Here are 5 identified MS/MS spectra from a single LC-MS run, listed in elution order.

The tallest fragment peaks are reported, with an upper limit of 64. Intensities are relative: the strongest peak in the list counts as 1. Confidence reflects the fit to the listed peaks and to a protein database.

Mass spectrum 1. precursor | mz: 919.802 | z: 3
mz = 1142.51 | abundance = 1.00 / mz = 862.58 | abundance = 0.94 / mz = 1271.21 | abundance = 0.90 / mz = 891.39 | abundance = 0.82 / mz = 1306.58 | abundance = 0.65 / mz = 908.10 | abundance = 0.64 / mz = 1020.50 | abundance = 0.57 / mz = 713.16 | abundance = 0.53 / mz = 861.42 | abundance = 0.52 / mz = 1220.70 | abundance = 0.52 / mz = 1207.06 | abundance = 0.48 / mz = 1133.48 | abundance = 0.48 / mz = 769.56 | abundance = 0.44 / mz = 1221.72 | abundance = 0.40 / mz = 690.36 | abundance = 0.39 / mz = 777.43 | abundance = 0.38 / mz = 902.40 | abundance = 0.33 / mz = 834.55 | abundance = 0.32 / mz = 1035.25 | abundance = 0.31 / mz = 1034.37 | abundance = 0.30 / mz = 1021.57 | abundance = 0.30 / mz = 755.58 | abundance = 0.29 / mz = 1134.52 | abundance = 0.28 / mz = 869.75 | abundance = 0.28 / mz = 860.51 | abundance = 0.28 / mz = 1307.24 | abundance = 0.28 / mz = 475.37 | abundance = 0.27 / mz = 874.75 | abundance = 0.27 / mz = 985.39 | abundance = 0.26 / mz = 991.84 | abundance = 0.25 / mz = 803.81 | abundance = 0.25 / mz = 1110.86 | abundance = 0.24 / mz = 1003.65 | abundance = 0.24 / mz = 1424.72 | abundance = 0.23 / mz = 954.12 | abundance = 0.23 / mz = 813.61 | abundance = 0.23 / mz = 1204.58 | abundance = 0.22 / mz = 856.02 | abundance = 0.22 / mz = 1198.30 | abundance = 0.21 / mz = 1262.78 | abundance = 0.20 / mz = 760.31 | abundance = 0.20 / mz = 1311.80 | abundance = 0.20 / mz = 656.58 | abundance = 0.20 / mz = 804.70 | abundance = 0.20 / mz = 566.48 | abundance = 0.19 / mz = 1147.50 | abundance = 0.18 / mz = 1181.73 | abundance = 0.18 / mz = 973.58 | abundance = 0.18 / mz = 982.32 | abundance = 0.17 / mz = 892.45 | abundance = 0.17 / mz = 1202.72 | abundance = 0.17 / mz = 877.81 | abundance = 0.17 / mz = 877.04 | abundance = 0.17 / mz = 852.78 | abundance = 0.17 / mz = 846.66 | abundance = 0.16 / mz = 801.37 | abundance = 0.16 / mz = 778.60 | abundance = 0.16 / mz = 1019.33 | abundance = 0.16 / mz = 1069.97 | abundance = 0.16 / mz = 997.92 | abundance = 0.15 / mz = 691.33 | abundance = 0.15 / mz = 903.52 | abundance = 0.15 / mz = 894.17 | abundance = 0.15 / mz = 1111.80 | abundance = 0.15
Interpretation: VHLDQAGIYLAEGGISLENSSQEQAK
Certainty: 0.99
Also possible: none in contention
Mods: none
Observed mass: 2756.384 Da
Annotation:
| m/z | ion |
|---|---|
| 475.37 | y4 |
| 690.36 | y6 |
| 777.43 | y7 |
| 891.39 | y8 |
| 1020.50 | y9 |
| 1133.48 | y10 |
| 1220.70 | y11 |
| 1019.33 | y19(2+) |
| 1147.50 | y22(2+) |
| 1204.58 | y23(2+) |
| 834.55 | b8 |
| 1181.73 | b11 |
| 1424.72 | b14 |
| 713.16 | b14(2+) |
| 769.56 | b15(2+) |
| 869.75 | b17(2+) |
| 1142.51 | b22(2+) |
| 1207.06 | b23(2+) |
| 1306.58 | b25(2+) |
| 860.51 | b17-H2O(2+) |
| 760.31 | y7-NH3 or b15-H2O(2+) |
| 691.33 | y6 isotope |
| 778.60 | y7 isotope |
| 892.45 | y8 isotope |
| 1021.57 | y9 isotope |
| 1134.52 | y10 isotope |
| 1221.72 | y11 isotope |

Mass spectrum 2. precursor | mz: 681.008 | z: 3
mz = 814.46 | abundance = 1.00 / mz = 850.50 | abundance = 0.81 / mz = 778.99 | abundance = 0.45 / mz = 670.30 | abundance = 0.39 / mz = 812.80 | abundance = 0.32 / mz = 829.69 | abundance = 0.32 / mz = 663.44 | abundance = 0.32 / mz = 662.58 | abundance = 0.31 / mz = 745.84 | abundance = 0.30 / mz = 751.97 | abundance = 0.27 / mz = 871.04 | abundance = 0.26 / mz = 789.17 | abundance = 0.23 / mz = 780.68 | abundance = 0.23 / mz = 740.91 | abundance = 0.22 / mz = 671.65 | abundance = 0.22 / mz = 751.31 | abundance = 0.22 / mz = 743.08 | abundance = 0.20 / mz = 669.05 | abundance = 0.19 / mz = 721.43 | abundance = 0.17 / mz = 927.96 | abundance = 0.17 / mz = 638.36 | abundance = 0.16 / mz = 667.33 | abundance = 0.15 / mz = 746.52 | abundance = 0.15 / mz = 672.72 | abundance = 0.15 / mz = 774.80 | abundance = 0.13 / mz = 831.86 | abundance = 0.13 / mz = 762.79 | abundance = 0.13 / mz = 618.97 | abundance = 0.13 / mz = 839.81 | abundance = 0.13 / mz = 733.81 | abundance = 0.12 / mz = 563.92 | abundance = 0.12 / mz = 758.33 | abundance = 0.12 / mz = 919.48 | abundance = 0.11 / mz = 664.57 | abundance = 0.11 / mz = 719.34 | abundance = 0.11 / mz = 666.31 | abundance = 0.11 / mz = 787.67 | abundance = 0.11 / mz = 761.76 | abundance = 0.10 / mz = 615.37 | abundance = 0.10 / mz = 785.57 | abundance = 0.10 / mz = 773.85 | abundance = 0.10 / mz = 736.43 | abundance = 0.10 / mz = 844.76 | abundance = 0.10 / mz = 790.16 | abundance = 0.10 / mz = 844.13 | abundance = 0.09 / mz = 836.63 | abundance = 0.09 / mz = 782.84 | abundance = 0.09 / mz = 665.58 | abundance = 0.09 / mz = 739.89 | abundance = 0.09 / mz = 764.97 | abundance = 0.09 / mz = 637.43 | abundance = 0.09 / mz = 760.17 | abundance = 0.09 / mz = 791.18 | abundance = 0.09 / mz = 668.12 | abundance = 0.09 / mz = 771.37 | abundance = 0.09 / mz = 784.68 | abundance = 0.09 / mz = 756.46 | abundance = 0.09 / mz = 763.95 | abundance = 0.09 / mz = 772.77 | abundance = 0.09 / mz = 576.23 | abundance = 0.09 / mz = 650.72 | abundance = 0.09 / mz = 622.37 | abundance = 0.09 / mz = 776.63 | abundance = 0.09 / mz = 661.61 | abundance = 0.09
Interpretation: DANLADNLEIYSDYRLR
Certainty: 0.90
Also possible: none in contention
Mods: none
Observed mass: 2040.002 Da
Annotation:
| m/z | ion |
|---|---|
| 721.43 | y11(2+) |
| 778.99 | y12(2+) |
| 814.46 | y13(2+) |
| 871.04 | y14(2+) |

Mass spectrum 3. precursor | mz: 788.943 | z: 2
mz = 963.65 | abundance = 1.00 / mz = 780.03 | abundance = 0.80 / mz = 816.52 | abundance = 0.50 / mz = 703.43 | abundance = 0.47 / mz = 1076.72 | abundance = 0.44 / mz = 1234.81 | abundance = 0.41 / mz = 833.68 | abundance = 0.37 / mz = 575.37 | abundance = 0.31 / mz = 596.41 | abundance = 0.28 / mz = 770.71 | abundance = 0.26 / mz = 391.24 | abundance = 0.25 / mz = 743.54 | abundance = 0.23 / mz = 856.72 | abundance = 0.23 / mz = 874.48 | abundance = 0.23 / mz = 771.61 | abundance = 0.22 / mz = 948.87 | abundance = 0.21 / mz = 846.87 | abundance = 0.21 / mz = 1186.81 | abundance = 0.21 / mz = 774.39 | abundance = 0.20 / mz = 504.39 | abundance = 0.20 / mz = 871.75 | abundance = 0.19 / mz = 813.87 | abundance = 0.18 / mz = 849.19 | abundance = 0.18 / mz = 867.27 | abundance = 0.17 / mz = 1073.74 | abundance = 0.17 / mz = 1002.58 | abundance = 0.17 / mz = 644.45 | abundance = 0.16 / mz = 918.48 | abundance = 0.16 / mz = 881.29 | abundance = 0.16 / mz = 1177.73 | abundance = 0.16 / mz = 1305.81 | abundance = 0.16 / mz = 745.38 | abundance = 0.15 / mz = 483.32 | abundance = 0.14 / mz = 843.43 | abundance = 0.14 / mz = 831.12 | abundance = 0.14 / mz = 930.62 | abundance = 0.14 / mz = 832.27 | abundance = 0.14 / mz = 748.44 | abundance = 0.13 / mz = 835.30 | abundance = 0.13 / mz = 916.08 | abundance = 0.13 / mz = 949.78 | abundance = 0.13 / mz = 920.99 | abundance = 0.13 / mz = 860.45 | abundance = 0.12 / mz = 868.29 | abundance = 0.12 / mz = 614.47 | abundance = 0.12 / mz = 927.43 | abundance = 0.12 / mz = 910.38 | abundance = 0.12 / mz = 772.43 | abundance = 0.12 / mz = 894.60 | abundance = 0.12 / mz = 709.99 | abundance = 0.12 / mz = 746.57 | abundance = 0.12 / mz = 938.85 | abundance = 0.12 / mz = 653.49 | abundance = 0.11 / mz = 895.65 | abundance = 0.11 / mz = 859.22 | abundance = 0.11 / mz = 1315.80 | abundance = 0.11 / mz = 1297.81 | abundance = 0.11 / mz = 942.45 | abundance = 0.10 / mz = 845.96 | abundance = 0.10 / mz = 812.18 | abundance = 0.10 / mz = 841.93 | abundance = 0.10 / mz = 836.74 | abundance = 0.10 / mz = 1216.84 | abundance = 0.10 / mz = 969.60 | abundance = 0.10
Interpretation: TGIAGTLFLQALESR
Certainty: 0.99
Also possible: none in contention
Mods: none
Observed mass: 1575.871 Da
Annotation:
| m/z | ion |
|---|---|
| 391.24 | y3 |
| 504.39 | y4 |
| 575.37 | y5 |
| 703.43 | y6 |
| 816.52 | y7 |
| 963.65 | y8 |
| 1076.72 | y9 |
| 1177.73 | y10 |
| 1234.81 | y11 |
| 1305.81 | y12 |
| 653.49 | y12(2+) |
| 709.99 | y13(2+) |
| 614.47 | b7 |
| 1002.58 | b10 |
| 1073.74 | b11 |
| 1186.81 | b12 |
| 1315.80 | b13 |
| 483.32 | b6-H2O |
| 596.41 | b7-H2O |
| 743.54 | b8-H2O |
| 1297.81 | b13-H2O |
| 780.03 | prec-H2O(2+) |

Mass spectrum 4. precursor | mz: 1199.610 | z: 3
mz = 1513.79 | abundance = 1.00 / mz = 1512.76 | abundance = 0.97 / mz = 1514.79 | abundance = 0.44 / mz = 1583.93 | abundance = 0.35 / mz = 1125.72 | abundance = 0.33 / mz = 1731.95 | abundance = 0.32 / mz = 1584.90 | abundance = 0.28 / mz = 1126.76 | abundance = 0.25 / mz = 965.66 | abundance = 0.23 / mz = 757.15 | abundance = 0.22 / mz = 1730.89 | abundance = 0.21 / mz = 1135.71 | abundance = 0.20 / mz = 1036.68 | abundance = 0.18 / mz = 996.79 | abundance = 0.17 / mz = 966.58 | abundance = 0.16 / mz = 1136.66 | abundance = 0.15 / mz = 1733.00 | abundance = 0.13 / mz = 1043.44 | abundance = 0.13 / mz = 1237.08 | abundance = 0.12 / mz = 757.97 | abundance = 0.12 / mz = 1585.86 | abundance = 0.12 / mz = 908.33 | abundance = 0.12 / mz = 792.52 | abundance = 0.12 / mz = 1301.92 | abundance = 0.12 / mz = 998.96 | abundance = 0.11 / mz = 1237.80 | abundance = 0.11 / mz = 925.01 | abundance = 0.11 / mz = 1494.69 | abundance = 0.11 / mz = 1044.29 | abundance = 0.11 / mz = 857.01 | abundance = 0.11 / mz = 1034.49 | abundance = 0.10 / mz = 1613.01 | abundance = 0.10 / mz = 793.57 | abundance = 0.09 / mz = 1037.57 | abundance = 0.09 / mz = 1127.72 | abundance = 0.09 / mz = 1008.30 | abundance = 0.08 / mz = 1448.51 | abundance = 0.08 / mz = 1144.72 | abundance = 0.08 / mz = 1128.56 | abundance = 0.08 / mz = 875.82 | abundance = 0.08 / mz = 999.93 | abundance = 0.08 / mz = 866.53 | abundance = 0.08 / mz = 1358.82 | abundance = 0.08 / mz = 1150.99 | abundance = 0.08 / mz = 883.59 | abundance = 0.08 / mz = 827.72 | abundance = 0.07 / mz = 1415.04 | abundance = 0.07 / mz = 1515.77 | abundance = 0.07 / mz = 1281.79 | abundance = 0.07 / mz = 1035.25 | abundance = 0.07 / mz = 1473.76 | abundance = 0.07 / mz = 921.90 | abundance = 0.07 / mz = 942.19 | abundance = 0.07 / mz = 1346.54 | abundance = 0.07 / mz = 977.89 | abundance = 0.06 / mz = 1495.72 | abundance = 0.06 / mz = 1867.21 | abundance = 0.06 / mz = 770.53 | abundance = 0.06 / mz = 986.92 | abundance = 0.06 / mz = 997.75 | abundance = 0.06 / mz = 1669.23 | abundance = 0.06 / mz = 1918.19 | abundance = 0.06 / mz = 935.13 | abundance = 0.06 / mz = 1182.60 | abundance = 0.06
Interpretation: ARDAVGTVLLEPIMDVSVFAPSEYAGDVM[+15.9949]GDLSR
Certainty: 0.90
Also possible: none in contention
Mods: oxidation on M29
Observed mass: 3595.808 Da
Annotation:
| m/z | ion |
|---|---|
| 908.33 | y8 |
| 965.66 | y9 |
| 1036.68 | y10 |
| 1512.76 | y14 |
| 757.15 | y14(2+) |
| 1583.93 | y15 |
| 792.52 | y15(2+) |
| 1730.89 | y16 |
| 1513.79 | y28(2+) |
| 770.53 | b8 |
| 883.59 | b9 |
| 996.79 | b10 |
| 1125.72 | b11 |
| 1867.21 | b18 |
| 1043.44 | b20(2+) |
| 1182.60 | y11-NH3 |
| 1494.69 | y14-H2O |
| 875.82 | b17-H2O(2+) |
| 998.96 | b19-H2O(2+) |
| 1034.49 | b20-H2O(2+) |
| 966.58 | y9 isotope |
| 997.75 | b10 isotope |
| 1037.57 | y10 isotope |
| 1126.76 | b11 isotope |
| 1584.90 | y15 isotope |

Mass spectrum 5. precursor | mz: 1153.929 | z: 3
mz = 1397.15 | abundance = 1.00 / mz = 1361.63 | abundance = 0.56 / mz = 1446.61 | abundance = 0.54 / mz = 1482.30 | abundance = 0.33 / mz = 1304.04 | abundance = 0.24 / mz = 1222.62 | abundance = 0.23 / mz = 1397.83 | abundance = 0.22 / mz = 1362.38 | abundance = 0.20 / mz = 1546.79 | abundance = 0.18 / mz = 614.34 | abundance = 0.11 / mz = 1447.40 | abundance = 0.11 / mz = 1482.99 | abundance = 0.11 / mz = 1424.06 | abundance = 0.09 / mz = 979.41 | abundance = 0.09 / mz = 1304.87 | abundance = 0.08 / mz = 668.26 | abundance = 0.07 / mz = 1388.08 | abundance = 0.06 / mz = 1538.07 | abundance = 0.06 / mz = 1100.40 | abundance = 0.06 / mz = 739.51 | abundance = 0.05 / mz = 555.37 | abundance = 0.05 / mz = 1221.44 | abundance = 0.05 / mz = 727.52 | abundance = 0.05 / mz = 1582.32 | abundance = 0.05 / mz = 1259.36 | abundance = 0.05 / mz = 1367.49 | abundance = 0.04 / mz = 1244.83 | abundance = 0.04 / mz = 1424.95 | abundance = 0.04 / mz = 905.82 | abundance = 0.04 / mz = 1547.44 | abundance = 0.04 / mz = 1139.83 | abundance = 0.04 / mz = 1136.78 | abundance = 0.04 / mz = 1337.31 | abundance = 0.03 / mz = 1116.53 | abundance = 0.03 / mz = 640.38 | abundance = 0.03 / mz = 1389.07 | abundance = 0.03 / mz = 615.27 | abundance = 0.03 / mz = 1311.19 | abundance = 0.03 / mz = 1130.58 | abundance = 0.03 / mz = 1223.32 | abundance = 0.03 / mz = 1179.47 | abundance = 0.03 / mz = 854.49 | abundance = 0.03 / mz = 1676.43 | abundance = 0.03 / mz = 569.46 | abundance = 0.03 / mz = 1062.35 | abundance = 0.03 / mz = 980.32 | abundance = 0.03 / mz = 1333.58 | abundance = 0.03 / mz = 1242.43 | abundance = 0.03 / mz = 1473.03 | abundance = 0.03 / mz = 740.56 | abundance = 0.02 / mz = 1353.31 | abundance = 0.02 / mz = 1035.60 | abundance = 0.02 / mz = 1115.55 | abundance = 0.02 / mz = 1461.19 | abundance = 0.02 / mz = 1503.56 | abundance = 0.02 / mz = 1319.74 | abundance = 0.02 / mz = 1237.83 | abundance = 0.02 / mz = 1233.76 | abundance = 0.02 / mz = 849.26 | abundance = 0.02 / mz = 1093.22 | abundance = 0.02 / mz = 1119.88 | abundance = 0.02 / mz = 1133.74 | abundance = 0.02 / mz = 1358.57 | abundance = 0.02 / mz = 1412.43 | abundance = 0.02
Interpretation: LALAEAVADYDEEIFNNLLEEKEILPEQLK
Certainty: 0.90
Also possible: none in contention
Mods: none
Observed mass: 3458.765 Da
Annotation:
| m/z | ion |
|---|---|
| 614.34 | y5 |
| 727.52 | y6 |
| 905.82 | y15(2+) |
| 979.41 | y16(2+) |
| 1035.60 | y17(2+) |
| 1100.40 | y18(2+) |
| 1222.62 | y20(2+) |
| 1304.04 | y21(2+) |
| 1361.63 | y22(2+) |
| 1397.15 | y23(2+) |
| 1446.61 | y24(2+) |
| 569.46 | b6 |
| 739.51 | b8 |
| 854.49 | b9 |
| 1367.49 | b24(2+) |
| 1424.06 | b25(2+) |
| 615.27 | y5 isotope |
| 740.56 | b8 isotope |

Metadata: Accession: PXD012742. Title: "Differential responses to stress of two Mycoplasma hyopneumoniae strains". Species listed for the study: Mesomycoplasma hyopneumoniae J and Mesomycoplasma hyopneumoniae 7448. Conditions of this sample: strain: 7448; treatment: control (no stress). The peptides result from digestion with trypsin. The instrument was LTQ Orbitrap Elite, and the fragmentation method was CID. The fragment scans are low resolution (about ±0.5 m/z).